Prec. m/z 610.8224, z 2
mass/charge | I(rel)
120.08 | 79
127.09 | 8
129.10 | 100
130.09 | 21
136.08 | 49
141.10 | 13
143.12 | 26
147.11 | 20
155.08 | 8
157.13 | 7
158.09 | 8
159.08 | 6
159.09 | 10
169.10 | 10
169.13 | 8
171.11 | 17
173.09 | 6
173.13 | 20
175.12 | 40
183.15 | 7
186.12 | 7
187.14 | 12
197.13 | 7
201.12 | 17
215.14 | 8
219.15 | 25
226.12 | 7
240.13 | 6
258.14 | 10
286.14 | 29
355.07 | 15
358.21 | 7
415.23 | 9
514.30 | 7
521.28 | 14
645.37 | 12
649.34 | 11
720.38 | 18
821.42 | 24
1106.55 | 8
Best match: FVEMTVVGPGGK - probable, 90%
PTMs: none | Monoisotopic mass: 1219.6271 Da | Explained intensity: 39% | Bonds covered: 4 of 11 | Precursor neutral mass: 1219.630 Da | Residues the ladder does not order: F1-V6, P9-G11
Peak annotations: Imm-F at 120.08; y1-18 at 129.10; y1-17 at 130.09; y1 at 147.11; y2-18 at 186.12; a2 at 219.15; y4 at 358.21; y5 at 415.23; y6 at 514.30

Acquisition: Conditions of this sample: organism: polyphosphate accumulating organism enrichment (Ca. Accumulibacter, Dechloromonas); material: extracellular polymeric substances of enrichment biomass; treatment: 13C-acetate labelling; medium: mineral medium with acetate and yeast extract; setting: anaerobic-aerobic sequencing batch reactor, end of aerobic phase; extract: alkaline EPS extraction (0.1 M NaOH, 80 °C). Protease used: trypsin. Spectra were acquired by HCD fragmentation; the instrument was Q Exactive.